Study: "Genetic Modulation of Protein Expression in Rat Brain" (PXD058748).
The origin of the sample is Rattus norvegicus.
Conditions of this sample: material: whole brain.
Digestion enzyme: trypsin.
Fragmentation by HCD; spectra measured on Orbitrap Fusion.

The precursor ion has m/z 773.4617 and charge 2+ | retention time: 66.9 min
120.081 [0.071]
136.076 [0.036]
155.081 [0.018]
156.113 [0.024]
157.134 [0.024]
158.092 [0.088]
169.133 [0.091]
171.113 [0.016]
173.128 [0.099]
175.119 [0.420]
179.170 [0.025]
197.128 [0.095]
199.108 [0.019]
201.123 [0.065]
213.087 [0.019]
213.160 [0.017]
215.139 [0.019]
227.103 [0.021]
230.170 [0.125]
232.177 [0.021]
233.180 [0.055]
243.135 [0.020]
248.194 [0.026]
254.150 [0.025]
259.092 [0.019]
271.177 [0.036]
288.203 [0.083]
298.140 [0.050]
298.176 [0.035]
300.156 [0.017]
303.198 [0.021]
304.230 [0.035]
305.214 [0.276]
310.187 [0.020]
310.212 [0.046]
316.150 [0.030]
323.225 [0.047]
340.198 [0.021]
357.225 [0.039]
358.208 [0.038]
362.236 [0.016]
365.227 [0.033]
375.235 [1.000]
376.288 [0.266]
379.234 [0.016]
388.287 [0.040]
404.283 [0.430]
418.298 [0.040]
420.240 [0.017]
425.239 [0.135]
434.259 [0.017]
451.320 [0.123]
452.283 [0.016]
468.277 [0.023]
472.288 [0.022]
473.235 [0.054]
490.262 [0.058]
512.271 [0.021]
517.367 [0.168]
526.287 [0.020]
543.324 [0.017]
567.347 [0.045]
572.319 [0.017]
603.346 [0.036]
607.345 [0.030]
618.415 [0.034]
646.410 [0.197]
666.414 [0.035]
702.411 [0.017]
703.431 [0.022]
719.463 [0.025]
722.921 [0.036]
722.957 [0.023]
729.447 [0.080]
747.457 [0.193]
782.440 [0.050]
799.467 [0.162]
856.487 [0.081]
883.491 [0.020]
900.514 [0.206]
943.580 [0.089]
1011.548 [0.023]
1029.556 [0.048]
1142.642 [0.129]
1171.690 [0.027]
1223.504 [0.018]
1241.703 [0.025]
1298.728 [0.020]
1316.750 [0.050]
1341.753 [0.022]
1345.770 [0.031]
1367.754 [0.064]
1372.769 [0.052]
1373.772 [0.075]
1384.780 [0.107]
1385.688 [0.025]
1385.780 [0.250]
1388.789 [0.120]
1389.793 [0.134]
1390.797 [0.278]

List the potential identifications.
(+304.21)-VLETPVIDSIR 99%

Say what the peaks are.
{"175.119": "y_1", "288.203": "y_2", "375.235": "y_3", "490.262": "y_4", "603.346": "y_5", "702.411": "y_6", "799.467": "y_7", "900.514": "y_8", "1029.556": "y_9", "1142.642": "y_10", "404.283": "b_1", "517.367": "b_2", "646.410": "b_3", "747.457": "b_4", "943.580": "b_6", "1171.690": "b_8", "158.092": "y_1-NH3", "271.177": "y_2-NH3", "357.225": "y_3-H2O", "358.208": "y_3-NH3", "473.235": "y_4-NH3", "782.440": "y_7-NH3", "883.491": "y_8-NH3", "1011.548": "y_9-H2O", "729.447": "b_4-H2O", "376.288": "a_1", "618.415": "a_3", "719.463": "a_4", "169.133": "internal-PV-CO", "171.113": "internal-TP-CO", "173.128": "internal-SI-CO", "197.128": "internal-PV", "199.108": "internal-TP", "201.123": "internal-SI", "213.160": "internal-VI", "215.139": "internal-LE-CO", "243.135": "internal-LE", "298.140": "internal-IDS-H2O", "298.176": "internal-TPV", "310.212": "internal-PVI", "316.150": "internal-IDS", "425.239": "internal-PVID", "512.271": "internal-PVIDS", "305.214": "whole tag"}

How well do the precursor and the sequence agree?
The m/z calculates to 773.4622, so the error is -0.6 ppm.

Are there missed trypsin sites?
No missed cleavages.

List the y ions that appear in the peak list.
y1, y2, y3, y4, y5, y6, y7, y8, y9 and y10.

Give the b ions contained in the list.
b1, b2, b3, b4, b6 and b8.